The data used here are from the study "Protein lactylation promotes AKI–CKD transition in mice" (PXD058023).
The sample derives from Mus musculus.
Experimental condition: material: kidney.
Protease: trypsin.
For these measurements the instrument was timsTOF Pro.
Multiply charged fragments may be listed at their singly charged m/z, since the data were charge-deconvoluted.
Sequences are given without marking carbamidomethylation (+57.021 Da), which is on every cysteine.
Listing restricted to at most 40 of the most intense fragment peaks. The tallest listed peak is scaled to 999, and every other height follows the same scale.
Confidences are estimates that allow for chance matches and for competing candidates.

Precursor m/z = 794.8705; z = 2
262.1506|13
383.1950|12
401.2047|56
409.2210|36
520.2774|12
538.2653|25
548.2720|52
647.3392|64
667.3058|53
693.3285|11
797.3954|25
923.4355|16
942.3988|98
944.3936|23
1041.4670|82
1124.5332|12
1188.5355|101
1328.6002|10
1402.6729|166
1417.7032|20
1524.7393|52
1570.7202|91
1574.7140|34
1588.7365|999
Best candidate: GEK[hydroxyisobutyryl]FVM[Oxidation]QEEFSR 0.90
Formula: C69H105N17O24S
Explained intensity: 87%
Bond coverage: 8 of 11
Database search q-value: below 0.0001
Protein's organism: Mus musculus
Observed mass: 1587.726 Da
Stretches of unproven order: G1-E2, M6-Q7, S11-R12
What each peak is:
262.1506	y2
383.1950	b3-H2O
401.2047	b3
409.2210	y3
520.2774	a4
538.2653	y4
548.2720	b4
647.3392	b5
667.3058	y5
693.3285	y10-NH3++
942.3988	y7
1041.4670	y8
1124.5332	y9-CH4SO
1188.5355	y9
1402.6729	y10
1588.7365	precursor